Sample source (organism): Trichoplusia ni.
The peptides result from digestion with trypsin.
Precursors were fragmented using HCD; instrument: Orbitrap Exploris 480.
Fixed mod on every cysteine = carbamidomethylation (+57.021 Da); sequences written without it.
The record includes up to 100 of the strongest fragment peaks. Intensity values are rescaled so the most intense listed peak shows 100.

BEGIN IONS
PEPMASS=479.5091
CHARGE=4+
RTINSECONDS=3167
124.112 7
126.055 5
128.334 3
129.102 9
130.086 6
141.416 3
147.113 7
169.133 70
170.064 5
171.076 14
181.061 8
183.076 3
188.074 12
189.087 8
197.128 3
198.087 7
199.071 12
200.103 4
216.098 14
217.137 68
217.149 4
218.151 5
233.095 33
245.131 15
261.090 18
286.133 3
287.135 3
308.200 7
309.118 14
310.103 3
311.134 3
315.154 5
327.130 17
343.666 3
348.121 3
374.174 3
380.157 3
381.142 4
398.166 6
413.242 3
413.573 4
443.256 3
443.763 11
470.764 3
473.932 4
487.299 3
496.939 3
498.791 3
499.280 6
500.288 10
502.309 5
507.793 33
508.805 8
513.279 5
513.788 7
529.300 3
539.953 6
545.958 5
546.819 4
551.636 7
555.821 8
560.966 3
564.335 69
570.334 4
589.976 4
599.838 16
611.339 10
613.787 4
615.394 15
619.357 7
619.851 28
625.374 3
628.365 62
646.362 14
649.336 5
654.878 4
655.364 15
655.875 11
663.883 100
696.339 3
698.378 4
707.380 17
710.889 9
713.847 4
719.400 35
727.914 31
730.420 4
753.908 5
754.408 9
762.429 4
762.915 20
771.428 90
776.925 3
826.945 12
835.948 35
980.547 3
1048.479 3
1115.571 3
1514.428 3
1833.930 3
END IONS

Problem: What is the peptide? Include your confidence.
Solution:
1. IMESQAQLQRDLQRAK - 99%

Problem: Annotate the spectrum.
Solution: 147.113 [y(1)], 218.151 [y(2)], 502.309 [y(4)], 615.394 [y(5)], 308.200 [y(5)++], 730.420 [y(6)], 443.763 [y(7)++], 507.793 [y(8)++], 564.335 [y(9)++], 628.365 [y(10)++], 663.883 [y(11)++], 727.914 [y(12)++], 771.428 [y(13)++], 835.948 [y(14)++], 245.131 [b(2)], 374.174 [b(3)], 129.102 [y(1)-H2O], 130.086 [y(1)-NH3], 498.791 [y(8)-H2O++], 499.280 [y(8)-NH3++], 555.821 [y(9)-NH3++], 619.357 [y(10)-H2O++], 619.851 [y(10)-NH3++], 654.878 [y(11)-H2O++], 655.364 [y(11)-NH3++], 719.400 [y(12)-NH3++], 762.429 [y(13)-H2O++], 762.915 [y(13)-NH3++], 826.945 [y(14)-H2O++], 217.137 [a(2)], 198.087 [internal SQ-H2O], 200.103 [internal QA], 216.098 [internal SQ], 233.095 [internal ME-CO], 261.090 [internal ME], 287.135 [internal SQA], 348.121 [internal MES], 513.279 [internal LQRD]

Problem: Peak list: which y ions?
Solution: y1, y2, y4, y5, y6, y7, y8, y9, y10, y11, y12, y13 and y14.

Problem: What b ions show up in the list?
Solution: b2 and b3.

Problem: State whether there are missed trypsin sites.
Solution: Yes; the enzyme missed 2, after R10 and R14.

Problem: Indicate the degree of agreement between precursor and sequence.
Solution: Taking 479.5099 as the calculated m/z, the error equals -1.7 ppm.